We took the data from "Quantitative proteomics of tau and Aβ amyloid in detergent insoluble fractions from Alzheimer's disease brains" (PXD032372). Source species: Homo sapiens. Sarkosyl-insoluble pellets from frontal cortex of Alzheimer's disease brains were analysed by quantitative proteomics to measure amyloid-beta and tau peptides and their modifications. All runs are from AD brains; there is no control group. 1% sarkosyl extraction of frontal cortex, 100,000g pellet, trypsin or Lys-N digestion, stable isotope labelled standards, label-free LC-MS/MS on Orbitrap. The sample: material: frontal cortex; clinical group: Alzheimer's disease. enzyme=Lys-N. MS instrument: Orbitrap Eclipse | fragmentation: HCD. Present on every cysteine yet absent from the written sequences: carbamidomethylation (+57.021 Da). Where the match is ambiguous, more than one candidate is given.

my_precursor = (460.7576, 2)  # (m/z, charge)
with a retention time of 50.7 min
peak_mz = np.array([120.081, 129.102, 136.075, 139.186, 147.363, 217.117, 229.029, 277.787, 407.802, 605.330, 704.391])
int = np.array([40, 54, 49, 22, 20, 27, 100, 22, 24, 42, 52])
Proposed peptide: KIFSEVTP - 0.90
Elemental formula: C43H69N9O13 | Theoretical neutral mass: 919.5015 Da | Matched intensity: 36% | Backbone bonds with an ion: 2 of 7 | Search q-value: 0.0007 | From protein: NAD-dependent protein deacetylase sirtuin-2 (SIRT2, Q8IXJ6) | Protein positions: 212-219 | Organism: Homo sapiens
Labelled peaks:
* 217.117 = y2
* 605.330 = b5
* 704.391 = b6
* 120.081 = imm. F